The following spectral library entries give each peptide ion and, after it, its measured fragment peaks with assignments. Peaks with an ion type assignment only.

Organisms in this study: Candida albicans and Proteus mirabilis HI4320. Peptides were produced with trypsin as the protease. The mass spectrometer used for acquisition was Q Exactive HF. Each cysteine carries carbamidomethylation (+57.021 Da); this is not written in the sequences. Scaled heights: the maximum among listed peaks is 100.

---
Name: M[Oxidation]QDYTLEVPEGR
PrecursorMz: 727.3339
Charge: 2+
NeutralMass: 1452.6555
ions:
- [136.076, 57, "Y immonium"]
- [175.119, 35, "y1"]
- [212.102, 15, "b2-CH4SO"]
- [227.101, 14, "int PE"]
- [232.140, 51, "y2"]
- [259.075, 14, "b2-NH3"]
- [276.101, 27, "b2"]
- [327.131, 16, "b3-CH4SO"]
- [391.129, 44, "b3"]
- [441.210, 24, "y4-NH3"]
- [458.234, 100, "y4"]
- [557.305, 53, "y5"]
- [686.345, 37, "y6"]
- [799.429, 40, "y7"]
- [900.479, 42, "y8"]
- [1063.535, 31, "y9"]
- [1178.567, 27, "y10"]
Probability: 0.99

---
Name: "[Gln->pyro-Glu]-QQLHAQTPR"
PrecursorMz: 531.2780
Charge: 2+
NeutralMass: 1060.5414
ions:
- [158.093, 7, "y1-NH3"]
- [175.119, 29, "y1"]
- [209.103, 17, "int HA"]
- [212.103, 8, "a2"]
- [223.155, 12, "int LH-CO"]
- [240.098, 26, "b2"]
- [251.151, 11, "int LH"]
- [255.145, 32, "y2-NH3"]
- [272.171, 24, "y2"]
- [355.192, 11, "y6²⁺"]
- [373.218, 13, "y3"]
- [462.246, 36, "a4"]
- [484.256, 8, "y4-NH3"]
- [490.242, 27, "b4"]
- [501.278, 32, "y4"]
- [561.281, 10, "b5"]
- [572.315, 100, "y5"]
- [709.371, 38, "y6"]
Probability: 0.99